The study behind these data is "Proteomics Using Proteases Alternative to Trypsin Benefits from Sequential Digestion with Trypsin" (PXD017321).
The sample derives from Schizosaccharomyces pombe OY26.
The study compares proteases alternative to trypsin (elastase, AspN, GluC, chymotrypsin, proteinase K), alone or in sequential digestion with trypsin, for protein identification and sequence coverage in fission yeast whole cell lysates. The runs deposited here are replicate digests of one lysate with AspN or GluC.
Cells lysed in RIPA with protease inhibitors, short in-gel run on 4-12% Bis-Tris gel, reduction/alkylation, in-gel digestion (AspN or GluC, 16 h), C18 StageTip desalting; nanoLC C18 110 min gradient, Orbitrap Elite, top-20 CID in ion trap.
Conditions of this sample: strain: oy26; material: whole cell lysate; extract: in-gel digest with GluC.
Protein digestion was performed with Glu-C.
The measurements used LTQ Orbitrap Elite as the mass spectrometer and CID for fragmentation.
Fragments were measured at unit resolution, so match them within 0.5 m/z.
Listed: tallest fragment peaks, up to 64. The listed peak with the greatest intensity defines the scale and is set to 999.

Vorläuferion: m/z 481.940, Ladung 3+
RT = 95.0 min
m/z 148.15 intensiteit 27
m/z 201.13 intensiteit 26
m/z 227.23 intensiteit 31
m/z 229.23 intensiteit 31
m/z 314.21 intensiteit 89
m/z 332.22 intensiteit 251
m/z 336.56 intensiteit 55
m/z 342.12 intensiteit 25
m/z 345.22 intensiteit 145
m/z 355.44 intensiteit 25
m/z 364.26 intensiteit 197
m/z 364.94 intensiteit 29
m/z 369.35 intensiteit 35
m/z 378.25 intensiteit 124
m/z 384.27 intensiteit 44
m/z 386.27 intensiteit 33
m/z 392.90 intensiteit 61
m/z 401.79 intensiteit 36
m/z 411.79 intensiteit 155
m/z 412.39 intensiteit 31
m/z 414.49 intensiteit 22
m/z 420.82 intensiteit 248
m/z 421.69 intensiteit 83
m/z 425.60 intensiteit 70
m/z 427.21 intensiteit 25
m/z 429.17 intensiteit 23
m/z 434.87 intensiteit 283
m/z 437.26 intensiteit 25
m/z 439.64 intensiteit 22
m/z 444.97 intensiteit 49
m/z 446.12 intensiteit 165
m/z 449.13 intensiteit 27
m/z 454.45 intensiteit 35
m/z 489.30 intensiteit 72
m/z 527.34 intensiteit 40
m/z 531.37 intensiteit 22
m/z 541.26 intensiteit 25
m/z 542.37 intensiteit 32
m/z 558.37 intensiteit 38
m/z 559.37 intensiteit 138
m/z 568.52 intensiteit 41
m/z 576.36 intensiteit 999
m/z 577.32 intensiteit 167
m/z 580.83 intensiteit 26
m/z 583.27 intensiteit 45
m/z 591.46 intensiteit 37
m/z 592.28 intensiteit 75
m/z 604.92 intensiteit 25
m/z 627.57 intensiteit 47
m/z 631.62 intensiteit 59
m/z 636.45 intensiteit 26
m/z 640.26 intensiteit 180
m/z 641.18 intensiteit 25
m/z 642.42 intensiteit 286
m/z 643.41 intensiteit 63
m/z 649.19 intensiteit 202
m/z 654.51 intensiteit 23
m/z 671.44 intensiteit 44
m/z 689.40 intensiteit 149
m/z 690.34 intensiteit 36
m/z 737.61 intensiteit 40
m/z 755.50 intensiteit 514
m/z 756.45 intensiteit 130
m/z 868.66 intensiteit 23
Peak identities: y1+ = 148.15; y6++ = 345.22; b7++ = 378.25; y7++ = 401.79; b8++ = 434.87; y4+ = 489.30; b5+ = 527.34; b10++ = 542.37; y5-H2O+ = 558.37; y5-NH3+ = 559.37; y5+ = 576.36; y5+ 13C = 577.32; y11++ = 636.45; b6+ = 642.42; b6+ 13C = 643.41; b12++ = 649.19; y6+ = 689.40; y6+ 13C = 690.34; b7+ = 755.50; b7+ 13C = 756.45; b8+ = 868.66
Leading candidate: GDKILDLLSKVNE (confidence 99%)
Bonds covered: 8 of 12; From protein: Uncharacterized protein C21B10.08c (SPBC21B10.08c, P78833)